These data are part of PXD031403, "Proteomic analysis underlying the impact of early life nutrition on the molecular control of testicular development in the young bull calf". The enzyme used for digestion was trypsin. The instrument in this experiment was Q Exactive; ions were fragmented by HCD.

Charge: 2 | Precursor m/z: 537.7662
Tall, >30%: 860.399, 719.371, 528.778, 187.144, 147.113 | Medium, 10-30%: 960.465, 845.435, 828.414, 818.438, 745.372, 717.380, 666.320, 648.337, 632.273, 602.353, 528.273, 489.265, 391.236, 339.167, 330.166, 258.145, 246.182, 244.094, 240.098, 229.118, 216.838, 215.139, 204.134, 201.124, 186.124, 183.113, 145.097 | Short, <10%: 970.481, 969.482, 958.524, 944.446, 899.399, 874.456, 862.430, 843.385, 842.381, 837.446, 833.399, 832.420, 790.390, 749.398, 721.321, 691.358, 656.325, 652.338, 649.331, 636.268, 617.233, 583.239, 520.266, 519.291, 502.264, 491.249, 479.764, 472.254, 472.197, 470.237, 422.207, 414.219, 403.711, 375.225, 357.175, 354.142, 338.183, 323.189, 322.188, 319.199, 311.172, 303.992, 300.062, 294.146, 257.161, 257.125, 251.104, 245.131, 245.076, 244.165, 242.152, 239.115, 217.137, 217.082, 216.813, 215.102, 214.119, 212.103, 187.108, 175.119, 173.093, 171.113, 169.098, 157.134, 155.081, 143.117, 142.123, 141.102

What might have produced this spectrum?
#1 TIDLC[Carbamidomethyl]NNPK (prob. 99%)

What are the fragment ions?
147.11: y1 | 244.17: y2 | 472.25: y4 | 632.27: y5 | 745.37: y6 | 860.40: y7 | 215.14: b2 | 330.17: b3 | 842.38: y7-H2O | 187.14: a2